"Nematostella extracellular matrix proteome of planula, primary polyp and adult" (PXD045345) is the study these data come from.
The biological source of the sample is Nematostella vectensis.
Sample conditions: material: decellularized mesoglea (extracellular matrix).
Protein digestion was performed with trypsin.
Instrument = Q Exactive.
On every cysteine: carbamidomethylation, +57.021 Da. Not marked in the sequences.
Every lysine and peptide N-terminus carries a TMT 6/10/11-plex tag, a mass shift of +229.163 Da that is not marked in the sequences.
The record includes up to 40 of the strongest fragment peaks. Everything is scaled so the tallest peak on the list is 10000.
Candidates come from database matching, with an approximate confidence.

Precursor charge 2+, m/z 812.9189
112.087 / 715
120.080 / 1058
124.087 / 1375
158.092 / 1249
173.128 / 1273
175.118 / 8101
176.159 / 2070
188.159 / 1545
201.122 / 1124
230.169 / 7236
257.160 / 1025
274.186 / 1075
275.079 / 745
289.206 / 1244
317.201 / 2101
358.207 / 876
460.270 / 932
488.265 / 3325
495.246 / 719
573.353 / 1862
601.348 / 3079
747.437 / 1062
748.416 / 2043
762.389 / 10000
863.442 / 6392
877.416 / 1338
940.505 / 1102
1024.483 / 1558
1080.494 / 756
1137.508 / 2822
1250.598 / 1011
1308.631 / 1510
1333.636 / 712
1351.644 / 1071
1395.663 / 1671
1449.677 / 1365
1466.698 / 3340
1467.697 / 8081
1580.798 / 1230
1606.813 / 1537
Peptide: SGNLFDCGGLTVR, 0.99
Modifications: only the fixed ones
Elemental formula: C66[13C]4H114N19[15N]O22S
Mass error: -0.6 ppm
Intensity explained: 73%
Protein: 3-methyl-2-oxobutanoate dehydrogenase (2-methylpropanoyl-transferring) (NEMVEDRAFT_v1g222088, A7T476)
Position in protein: 101-113
Species: Nematostella vectensis
Measured neutral mass: 1623.823 Da
Order not fixed by the main ion series: G2-N3, C7-G8
Labelled peaks:
175.118	y1
274.186	y2
762.389	y7
877.416	y8
1024.483	y9
1308.631	y12
317.201	b1
488.265	b3
601.348	b4
748.416	b5
863.442	b6
1080.494	b8
1137.508	b9
1250.598	b10
1351.644	b11
158.092	y1-NH3
257.160	y2-NH3
358.207	y3-NH3
1333.636	b11-H2O
289.206	a1
460.270	a3
573.353	a4
173.128	internal-TV-CO
201.122	internal-TV
275.079	internal-CGG
112.087	imm. R-NH3
120.080	imm. F
230.169	whole tag